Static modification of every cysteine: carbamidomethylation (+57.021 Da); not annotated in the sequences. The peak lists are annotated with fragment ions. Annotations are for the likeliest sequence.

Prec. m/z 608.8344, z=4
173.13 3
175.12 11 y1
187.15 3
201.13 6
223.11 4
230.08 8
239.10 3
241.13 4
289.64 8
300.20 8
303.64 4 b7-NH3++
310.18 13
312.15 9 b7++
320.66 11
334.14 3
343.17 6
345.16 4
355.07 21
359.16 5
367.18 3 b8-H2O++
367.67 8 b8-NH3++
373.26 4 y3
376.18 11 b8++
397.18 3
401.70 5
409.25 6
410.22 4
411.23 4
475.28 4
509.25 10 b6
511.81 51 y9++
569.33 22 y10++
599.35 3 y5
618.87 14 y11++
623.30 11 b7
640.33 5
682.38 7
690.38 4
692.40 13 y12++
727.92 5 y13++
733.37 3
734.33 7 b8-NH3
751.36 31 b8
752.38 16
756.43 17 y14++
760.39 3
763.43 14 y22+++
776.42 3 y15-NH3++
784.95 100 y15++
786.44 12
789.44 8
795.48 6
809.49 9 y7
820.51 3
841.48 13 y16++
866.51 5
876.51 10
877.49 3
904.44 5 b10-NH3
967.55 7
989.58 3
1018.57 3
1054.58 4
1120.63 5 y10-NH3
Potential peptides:
#1 SGHGGLNQLGGAFVN[+0.9840]GRPLPEVVR (firm, 99%)
Explained intensity: 62% | Bond coverage: 15 of 23 | Source protein: Paired box protein Pax-8 (PAX8, Q06710) | Protein positions: 8-31 | Taxon: Homo sapiens | Measured neutral mass: 2431.308 Da

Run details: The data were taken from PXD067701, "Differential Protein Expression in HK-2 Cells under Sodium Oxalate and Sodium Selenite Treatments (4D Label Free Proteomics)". The sample material stems from Homo sapiens. Sample conditions: strain: HK-2; material: cells. The sample was digested using trypsin. Spectra were recorded on Q Exactive using HCD fragmentation.